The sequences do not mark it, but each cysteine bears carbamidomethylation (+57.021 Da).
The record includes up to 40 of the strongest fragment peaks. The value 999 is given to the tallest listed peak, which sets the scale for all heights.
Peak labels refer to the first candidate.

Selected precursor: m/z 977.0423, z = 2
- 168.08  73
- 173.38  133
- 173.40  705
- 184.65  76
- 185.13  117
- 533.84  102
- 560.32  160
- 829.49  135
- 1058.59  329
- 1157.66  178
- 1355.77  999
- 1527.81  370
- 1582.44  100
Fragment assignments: [(560.32, "y5"), (829.49, "y8"), (1058.59, "y10"), (1157.66, "y11"), (1355.77, "y13"), (1527.81, "y15"), (185.13, "b2")]
ID: LALQGDPTVTQGIVSALNR
Confidence: 90%
Runners-up: none
Chemical formula: C84H145N25O28 | Calculated monoisotopic mass: 1952.0691 Da | Explained intensity: 66% | Cleavages seen: 7 of 18 | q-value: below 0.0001 | Protein: Putative serine protease HtrA (htrA, A0A0D8FYJ5) | Residues: 316-334 | Order not fixed by the main ion series: L1-A2, L3-Q4, G5-D6, P7-T8, T10-Q11, G12-V14, S15-R19

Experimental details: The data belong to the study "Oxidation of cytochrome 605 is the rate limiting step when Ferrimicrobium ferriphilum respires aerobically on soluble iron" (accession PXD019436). organism=Ferrimicrobium acidiphilum DSM 19497. Experimental condition: run type: fraction series; strain: DSM 19497; material: cells; fraction: basic reverse phase fraction 02. The digestion used trypsin. How were the spectra acquired? On Orbitrap Fusion, using HCD.